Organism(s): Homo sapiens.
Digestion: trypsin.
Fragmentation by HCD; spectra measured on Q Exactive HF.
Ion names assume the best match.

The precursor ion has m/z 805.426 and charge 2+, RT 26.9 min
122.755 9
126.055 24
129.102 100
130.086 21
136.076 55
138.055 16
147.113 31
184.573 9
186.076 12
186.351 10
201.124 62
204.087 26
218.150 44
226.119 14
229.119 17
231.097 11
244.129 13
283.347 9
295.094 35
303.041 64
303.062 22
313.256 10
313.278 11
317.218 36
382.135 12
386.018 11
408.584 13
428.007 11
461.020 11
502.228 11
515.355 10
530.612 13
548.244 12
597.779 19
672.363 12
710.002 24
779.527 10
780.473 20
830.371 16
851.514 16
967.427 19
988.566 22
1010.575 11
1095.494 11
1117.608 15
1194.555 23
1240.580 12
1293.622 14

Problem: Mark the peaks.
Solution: 147.113: y(1)+, 218.150: y(2)+, 317.218: y(3)+, 515.355: y(5)+, 780.473: y(7)+, 851.514: y(8)+, 988.566: y(9)+, 1117.608: y(10)+, 229.119: b(2)+, 830.371: b(7)+, 967.427: b(8)+, 1095.494: b(9)+, 548.244: b(9)++, 1194.555: b(10)+, 597.779: b(10)++, 1293.622: b(11)+, 129.102: y(1)-H2O+, 130.086: y(1)-NH3+, 201.124: a(2)+, 231.097: internal TE, 136.076: Y immonium

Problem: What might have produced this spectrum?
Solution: DIYTEHAHQVVVAK
Reliability: near certain, 99%

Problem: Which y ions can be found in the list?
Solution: y1, y2, y3, y5, y7, y8, y9 and y10.